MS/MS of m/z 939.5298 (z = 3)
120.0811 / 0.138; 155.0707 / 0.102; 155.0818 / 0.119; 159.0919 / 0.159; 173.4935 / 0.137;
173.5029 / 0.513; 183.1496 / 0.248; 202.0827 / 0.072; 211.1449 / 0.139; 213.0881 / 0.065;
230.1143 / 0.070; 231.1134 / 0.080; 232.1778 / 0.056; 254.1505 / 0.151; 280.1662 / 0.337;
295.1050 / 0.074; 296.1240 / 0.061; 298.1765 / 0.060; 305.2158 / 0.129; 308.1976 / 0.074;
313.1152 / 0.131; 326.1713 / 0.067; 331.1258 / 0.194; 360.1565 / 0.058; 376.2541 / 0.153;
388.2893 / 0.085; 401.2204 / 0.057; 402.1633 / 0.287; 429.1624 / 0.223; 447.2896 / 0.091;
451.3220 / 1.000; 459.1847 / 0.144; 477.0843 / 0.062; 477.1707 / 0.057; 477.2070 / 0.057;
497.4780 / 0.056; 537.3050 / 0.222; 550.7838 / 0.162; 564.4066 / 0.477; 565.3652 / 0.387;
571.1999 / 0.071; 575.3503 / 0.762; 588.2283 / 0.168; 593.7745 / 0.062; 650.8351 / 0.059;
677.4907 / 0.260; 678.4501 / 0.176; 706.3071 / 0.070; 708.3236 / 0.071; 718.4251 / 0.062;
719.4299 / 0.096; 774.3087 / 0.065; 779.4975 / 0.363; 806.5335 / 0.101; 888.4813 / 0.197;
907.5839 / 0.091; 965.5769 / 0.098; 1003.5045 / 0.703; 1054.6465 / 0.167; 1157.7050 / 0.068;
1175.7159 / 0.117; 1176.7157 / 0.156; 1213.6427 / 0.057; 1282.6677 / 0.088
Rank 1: (+304.21)-AAQPTDDPLSLLDPLWTLNK(+304.21) (confidence 0.99)
Chemical formula: C116[13C]14H208N26[15N]4O38
Mass error: +2.1 ppm
Backbone bonds with an ion: 12 of 19
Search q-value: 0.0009
Protein: Tyrosine-protein phosphatase non-receptor type 23 (Ptpn23, Q6PB44)
Residues: 1672-1691
Residues whose order the peaks leave open: P4-D6, P8-L9, S10-D13, P14-L15
Explained peaks:
- immonium W, 159.0919
- int. PL-CO, 183.1496
- int. PL, 211.1449
- int. DP, 213.0881
- int. PLS-H2O, 280.1662
- int. PLS, 298.1765
- tag ion, 305.2158
- int. DPL, 326.1713
- b1, 376.2541
- int. LWT, 401.2204
- int. PTDD, 429.1624
- b2, 447.2896
- y1, 451.3220
- y2, 565.3652
- b3, 575.3503
- y3, 678.4501
- y4, 779.4975
- b6, 888.4813
- y5, 965.5769
- b7, 1003.5045
- y7-H2O, 1157.7050
- y7, 1175.7159
- y7 M+1, 1176.7157
- b9, 1213.6427
- b10-H2O, 1282.6677

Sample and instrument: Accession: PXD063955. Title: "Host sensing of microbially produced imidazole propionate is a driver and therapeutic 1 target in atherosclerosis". Sample: Mus musculus. The study tests whether the microbial metabolite imidazole propionate (ImP) drives atherosclerosis through the imidazoline-1 receptor in myeloid cells. Mouse bone marrow-derived macrophages and embryonic fibroblasts were treated in vitro with or without ImP (10 µM), with or without the receptor antagonist AGN192403, for 3 h, then analysed by proteomics and phosphoproteomics. Digestion: trypsin. Instrument = Orbitrap Fusion; fragmentation = HCD.